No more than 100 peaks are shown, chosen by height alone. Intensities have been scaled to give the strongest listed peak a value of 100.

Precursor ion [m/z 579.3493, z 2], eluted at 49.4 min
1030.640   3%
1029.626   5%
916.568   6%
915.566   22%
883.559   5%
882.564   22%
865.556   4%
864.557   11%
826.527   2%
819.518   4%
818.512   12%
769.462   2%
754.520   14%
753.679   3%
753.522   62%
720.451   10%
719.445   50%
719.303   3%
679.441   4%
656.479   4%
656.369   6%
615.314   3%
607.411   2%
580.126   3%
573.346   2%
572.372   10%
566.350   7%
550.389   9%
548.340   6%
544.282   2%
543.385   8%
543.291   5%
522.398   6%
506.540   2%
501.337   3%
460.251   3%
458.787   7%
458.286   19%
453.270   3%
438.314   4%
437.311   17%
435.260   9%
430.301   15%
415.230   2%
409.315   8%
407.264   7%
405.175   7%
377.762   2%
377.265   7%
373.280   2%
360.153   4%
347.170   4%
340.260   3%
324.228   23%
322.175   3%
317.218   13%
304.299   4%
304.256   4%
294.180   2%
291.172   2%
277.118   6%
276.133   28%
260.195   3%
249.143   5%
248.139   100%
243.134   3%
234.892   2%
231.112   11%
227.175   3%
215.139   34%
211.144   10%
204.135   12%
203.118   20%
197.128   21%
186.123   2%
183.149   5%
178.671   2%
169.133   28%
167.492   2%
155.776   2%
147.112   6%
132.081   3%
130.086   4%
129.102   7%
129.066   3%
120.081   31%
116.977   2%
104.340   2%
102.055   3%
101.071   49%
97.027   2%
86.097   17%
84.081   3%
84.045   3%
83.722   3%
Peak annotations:
84.045 → immonium E-H2O
84.081 → immonium K-NH3
86.097 → immonium L/I
101.071 → immonium Q
102.055 → a1
120.081 → immonium F
129.102 → y1-H2O
130.086 → y1-NH3
147.112 → y1
215.139 → a2
243.134 → b2
260.195 → y2
322.175 → b3-H2O
347.170 → internal-FAQ
373.280 → y3
415.230 → internal-PVFA
458.286 → y8^2+
458.787 → y8^2+ isotope
460.251 → internal-FAQL
501.337 → y4
543.291 → internal-PVFAQ
572.372 → y5
719.445 → y6
720.451 → y6 isotope
818.512 → y7
819.518 → y7 isotope
915.566 → y8
916.568 → y8 isotope
Plausible peptides:
#1 EIPVFAQLLK [firm]
Mods: none | Molecular formula: C56H92N12O14 | Theoretical neutral mass: 1156.6856 Da | Share of listed intensity explained: 35% | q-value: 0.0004 | From protein: Putative 26s proteasome subunit p55 (TGGT1_261210, A0A125YZG8) | Position in protein: 323-332 | Species: Toxoplasma gondii | Measured neutral mass: 1156.684 Da

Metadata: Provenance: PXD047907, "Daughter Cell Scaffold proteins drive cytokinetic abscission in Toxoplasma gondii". This one is from Toxoplasma gondii GT1. Sample conditions: material: tachyzoites. The protease used was trypsin. The experiment used Q Exactive as its mass spectrometer.